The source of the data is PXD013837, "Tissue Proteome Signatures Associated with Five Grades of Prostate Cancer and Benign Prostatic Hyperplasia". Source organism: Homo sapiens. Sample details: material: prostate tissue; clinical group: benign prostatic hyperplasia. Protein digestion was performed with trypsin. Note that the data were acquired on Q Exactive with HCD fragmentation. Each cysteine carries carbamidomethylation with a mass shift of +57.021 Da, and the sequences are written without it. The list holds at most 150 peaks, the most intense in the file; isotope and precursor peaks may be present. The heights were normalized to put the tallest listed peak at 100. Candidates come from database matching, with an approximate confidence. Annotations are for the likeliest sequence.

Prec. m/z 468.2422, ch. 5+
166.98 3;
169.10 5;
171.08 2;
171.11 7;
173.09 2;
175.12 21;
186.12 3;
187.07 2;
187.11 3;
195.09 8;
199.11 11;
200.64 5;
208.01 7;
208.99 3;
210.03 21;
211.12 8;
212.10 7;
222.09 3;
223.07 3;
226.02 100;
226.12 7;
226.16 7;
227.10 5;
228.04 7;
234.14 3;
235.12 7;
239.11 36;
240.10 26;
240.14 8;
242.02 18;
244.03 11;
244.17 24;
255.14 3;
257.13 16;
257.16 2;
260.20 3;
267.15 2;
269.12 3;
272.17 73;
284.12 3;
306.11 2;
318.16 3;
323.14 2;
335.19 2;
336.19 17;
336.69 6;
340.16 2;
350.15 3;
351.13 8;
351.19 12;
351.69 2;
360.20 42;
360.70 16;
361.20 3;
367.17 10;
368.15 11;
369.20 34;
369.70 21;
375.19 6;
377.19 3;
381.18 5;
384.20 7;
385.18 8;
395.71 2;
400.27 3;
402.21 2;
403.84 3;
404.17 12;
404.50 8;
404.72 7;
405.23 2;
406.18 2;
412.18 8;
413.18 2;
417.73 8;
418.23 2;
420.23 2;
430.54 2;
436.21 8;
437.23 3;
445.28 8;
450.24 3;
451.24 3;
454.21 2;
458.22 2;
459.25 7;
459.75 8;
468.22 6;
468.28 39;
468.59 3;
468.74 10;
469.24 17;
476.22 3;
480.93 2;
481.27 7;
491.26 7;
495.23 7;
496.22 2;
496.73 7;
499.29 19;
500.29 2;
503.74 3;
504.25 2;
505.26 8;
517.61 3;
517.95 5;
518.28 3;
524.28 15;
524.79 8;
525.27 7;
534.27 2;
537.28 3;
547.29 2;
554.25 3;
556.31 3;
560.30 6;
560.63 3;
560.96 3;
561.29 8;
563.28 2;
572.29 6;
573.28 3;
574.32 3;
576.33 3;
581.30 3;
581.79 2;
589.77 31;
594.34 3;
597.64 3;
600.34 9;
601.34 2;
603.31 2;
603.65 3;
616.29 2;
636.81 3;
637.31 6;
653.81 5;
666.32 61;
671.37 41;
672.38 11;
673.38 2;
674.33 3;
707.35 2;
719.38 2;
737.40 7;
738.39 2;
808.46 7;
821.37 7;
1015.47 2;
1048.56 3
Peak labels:
y2 +LK: 260.20
y4 +GQ: 445.28
y5 +E: 574.32
y6 +P: 671.37
y6++: 336.19
y7++ +H: 404.72
y10++ +PAA: 524.28
y14+++: 480.93
b2 +QQ: 257.13
b3 +Q: 385.18
y5-H2O: 556.31
y7-H2O++: 395.71
b2-H2O: 239.11
b2-NH3: 240.10
b3-H2O: 367.17
b3-NH3: 368.15
b4-H2O: 495.23
b4-NH3: 496.22
b11-H2O++: 636.81
b11-NH3++: 637.31
int APA: 240.14
int PEG: 284.12
int PAAH: 377.19
int PEGQ: 412.18
y6++ iso1: 336.69
y7++ iso1: 405.23
int PEGQ iso1: 413.18
y10++ iso1: 524.79
y6 iso1: 672.38
Assignment: QQQQQQQGHKAPAAHPEGQLK, good
Formula: C98H157N35O32; Precursor mass error: +0.5 ppm; Bond coverage: 9 of 20; Taxon: Homo sapiens; Stretches of unproven order: G8-A11, P12-A14, G18-Q19, L20-K21